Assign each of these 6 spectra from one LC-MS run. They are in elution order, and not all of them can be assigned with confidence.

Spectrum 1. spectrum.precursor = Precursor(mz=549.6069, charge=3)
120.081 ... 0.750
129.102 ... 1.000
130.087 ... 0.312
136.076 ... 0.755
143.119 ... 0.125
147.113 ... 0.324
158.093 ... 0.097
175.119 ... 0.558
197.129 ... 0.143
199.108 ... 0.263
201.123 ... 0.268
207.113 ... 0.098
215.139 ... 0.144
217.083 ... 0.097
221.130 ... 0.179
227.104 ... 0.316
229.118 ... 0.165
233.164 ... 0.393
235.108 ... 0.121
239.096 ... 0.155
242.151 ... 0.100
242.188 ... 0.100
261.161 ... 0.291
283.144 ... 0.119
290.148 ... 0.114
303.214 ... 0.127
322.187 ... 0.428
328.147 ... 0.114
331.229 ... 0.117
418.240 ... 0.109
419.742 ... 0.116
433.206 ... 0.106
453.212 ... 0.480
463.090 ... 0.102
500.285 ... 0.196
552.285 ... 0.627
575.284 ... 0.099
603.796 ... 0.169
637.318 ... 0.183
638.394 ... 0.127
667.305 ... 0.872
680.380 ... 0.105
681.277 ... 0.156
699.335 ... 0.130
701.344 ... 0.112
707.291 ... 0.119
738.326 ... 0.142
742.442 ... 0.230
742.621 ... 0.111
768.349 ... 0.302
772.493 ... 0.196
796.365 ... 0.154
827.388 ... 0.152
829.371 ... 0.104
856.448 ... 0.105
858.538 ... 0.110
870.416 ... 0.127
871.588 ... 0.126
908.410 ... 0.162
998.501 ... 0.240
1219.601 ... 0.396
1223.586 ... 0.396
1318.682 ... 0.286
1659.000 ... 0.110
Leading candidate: KIFYPETTDVYDR
Confidence: secure
Modified residues: none
Theoretical neutral mass: 1645.7988 Da
Bond coverage: 7 of 12
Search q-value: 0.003
Peptide ends: one end was not made by the enzyme
Stretches of unproven order: K1-I2, F3-T7
Fragment assignments: y1 +R (175.12), y2 +D (290.15), y3 +Y (453.21), y3(2+) (227.10), y4 +V (552.29), y5 +D (667.31), y6 +T (768.35), b2 +KI (242.19), y1-17 (158.09), Imm-F (120.08), Imm-Y (136.08)

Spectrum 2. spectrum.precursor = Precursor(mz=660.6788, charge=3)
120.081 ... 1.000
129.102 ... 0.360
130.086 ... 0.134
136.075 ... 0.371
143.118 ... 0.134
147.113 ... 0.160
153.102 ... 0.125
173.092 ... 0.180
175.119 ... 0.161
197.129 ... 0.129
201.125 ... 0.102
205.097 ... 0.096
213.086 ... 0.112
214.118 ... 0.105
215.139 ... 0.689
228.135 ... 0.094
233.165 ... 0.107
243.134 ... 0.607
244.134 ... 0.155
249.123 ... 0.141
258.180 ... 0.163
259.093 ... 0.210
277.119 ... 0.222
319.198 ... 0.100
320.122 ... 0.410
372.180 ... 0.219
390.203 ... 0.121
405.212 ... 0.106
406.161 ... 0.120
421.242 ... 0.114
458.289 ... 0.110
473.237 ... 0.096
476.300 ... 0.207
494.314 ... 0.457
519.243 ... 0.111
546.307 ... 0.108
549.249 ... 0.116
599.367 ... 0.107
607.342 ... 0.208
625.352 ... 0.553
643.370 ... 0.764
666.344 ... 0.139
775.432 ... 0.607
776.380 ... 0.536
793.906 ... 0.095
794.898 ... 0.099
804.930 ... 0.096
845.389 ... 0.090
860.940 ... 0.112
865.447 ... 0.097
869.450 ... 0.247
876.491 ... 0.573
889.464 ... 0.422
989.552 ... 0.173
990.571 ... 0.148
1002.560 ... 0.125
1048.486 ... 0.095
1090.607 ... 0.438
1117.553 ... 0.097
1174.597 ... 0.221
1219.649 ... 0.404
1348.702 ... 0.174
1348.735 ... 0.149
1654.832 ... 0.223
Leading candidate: no reliable match

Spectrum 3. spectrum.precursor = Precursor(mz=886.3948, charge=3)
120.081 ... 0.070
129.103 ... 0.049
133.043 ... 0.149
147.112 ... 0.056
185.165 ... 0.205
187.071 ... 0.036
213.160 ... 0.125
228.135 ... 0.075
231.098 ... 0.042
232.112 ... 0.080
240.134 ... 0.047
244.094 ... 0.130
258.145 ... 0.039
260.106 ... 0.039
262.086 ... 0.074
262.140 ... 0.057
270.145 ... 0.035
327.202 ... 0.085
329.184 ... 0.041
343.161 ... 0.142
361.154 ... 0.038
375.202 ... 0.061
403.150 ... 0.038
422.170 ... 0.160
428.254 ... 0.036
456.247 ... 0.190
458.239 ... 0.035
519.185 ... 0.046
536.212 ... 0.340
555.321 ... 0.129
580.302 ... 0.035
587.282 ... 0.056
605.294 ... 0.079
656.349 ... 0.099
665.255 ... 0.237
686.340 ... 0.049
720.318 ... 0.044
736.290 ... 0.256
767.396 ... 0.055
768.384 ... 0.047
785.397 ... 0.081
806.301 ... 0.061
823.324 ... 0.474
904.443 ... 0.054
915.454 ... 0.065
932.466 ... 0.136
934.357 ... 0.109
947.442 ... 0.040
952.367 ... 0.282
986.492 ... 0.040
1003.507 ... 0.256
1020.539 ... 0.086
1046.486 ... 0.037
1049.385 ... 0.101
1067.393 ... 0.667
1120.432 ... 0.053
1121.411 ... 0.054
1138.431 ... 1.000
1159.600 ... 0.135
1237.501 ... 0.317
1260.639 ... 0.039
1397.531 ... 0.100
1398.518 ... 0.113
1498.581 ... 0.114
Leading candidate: LVNEVTEFAK[+27.9949]TC[+57.0215]VADESAENC[+57.0215]DK
Confidence: probable
Modified residues: formylation on K10, carbamidomethylation on C12 and carbamidomethylation on C21
Theoretical neutral mass: 2656.1633 Da
Bond coverage: 19 of 22
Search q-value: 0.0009
Stretches of unproven order: L1-V2, V5-E7
Fragment assignments: y1 +K (147.11), y2 +D (262.14), y3 +C[+57.0215] (422.17), y4 +N (536.21), y5 +E (665.26), y6 +A (736.29), y7 +S (823.32), y8 +E (952.37), y9 +D (1067.39), y10 +A (1138.43), y11 +V (1237.50), y12 +C[+57.0215] (1397.53), y13 +T (1498.58), b2 +LV (213.16), b3 +N (327.20), b4 +E (456.25), b7 +VTE (785.40), b8 +F (932.47), b9 +A (1003.51), b10 +K[+27.9949] (1159.60), b10(2+) (580.30), b11 +T (1260.64), y1-18 (129.10), y4-17 (519.19), y7-17 (806.30), y8-18 (934.36), y9-18 (1049.39), y10-17 (1121.41), b7-18 (767.40), b7-17 (768.38), a2 (185.17), AD internal (187.07), AK[+27.9949] internal (228.14), TE internal (231.10), C[+57.0215]V-28 internal (232.11), K[+27.9949]T-18 internal (240.13), NE internal (244.09), K[+27.9949]T internal (258.15), C[+57.0215]V internal (260.11), TC[+57.0215] internal (262.09), AK[+27.9949]T internal (329.18), VNE internal (343.16), TC[+57.0215]V internal (361.15), FAK[+27.9949] internal (375.20), Imm-F (120.08), Imm-C(cam) (133.04)

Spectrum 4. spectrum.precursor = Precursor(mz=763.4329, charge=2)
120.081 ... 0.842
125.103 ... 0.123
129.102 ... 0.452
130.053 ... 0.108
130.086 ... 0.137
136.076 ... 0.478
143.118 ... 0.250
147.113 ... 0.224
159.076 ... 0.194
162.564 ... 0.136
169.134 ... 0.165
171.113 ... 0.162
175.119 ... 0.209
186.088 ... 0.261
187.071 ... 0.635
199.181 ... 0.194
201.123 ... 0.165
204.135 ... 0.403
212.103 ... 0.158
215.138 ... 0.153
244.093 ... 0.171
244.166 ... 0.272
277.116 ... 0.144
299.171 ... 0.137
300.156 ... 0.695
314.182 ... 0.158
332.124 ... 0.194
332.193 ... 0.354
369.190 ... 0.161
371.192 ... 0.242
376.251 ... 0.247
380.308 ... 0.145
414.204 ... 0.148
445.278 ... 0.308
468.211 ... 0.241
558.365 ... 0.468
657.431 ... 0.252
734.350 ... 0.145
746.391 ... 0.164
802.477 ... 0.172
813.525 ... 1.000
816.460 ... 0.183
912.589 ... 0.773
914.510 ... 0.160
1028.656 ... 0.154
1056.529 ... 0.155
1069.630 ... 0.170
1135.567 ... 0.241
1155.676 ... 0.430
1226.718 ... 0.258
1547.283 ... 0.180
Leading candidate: GELANEVK[+27.9949]VLLQGK
Confidence: probable
Modified residues: formylation on K8
Theoretical neutral mass: 1524.8512 Da
Bond coverage: 11 of 13
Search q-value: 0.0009
Stretches of unproven order: G1-E2, N5-E6
Fragment assignments: y1 +K (147.11), y2 +G (204.14), y3 +Q (332.19), y4 +L (445.28), y5 +L (558.37), y6 +V (657.43), y7 +K[+27.9949] (813.53), y8 +V (912.59), y10 +NE (1155.68), y11 +A (1226.72), b2 +GE (187.07), b3 +L (300.16), b4 +A (371.19), y1-18 (129.10), y1-17 (130.09), y3-18 (314.18), b5-17 (468.21), a2 (159.08), AN internal (186.09), NE internal (244.09), LAN internal (299.17)

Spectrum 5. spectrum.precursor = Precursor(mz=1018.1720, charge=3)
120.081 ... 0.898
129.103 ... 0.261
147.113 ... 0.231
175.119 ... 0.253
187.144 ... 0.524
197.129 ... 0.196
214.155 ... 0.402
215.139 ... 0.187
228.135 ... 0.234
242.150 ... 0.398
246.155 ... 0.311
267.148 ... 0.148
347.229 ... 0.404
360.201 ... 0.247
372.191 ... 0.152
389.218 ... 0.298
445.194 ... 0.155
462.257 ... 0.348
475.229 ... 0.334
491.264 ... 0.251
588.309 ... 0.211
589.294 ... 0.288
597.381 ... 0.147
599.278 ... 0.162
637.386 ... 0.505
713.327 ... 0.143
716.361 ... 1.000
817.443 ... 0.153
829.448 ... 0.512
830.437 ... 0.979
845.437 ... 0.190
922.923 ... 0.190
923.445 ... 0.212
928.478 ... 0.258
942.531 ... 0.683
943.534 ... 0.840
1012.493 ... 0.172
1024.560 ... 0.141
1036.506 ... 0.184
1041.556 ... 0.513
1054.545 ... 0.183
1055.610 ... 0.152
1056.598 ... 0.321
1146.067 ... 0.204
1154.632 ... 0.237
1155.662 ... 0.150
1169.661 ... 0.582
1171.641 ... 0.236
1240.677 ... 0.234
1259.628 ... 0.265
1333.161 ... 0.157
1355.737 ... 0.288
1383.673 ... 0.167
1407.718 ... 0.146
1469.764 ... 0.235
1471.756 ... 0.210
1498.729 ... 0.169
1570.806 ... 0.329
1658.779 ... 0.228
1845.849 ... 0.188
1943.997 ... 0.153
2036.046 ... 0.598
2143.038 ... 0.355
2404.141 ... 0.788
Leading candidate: QLFFLNFAQVWC[+57.0215]GTYRPEYAVN[+0.9840]SIK
Confidence: probable
Modified residues: carbamidomethylation on C12 and deamidation on N22
Theoretical neutral mass: 3051.4953 Da
Bond coverage: 11 of 24
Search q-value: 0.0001
Stretches of unproven order: Q1-L2, F4-L5, N6-F7, Q9-V10, G13-V21, S23-I24
Fragment assignments: y1 +K (147.11), y3 +SI (347.23), y4 +N[+0.9840] (462.26), y13 (1498.73), y14 +C[+57.0215] (1658.78), y15(2+) +W (922.92), y17(2+) +QV (1036.51), y18 +A (2143.04), y20 +NF (2404.14), b2 +QL (242.15), b3 +F (389.22), y1-18 (129.10), b3-17 (372.19), a2 (214.16), p-17(3+) (1012.49), Imm-F (120.08)

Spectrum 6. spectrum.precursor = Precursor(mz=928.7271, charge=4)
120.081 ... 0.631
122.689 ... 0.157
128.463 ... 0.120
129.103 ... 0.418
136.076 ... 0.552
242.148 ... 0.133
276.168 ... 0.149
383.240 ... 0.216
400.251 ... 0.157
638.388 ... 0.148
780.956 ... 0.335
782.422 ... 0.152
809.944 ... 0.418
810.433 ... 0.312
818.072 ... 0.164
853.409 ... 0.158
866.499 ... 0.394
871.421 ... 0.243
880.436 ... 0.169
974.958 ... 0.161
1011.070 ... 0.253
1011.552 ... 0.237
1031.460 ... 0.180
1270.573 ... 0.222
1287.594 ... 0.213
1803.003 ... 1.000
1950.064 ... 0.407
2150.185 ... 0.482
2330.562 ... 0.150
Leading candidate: not identified

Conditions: Source species: Homo sapiens. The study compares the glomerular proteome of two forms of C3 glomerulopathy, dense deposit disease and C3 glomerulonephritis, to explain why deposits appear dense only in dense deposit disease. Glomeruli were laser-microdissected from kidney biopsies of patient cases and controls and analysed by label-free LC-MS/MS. The sample: material: laser-microdissected glomeruli (FFPE kidney biopsy). For digestion, trypsin was used.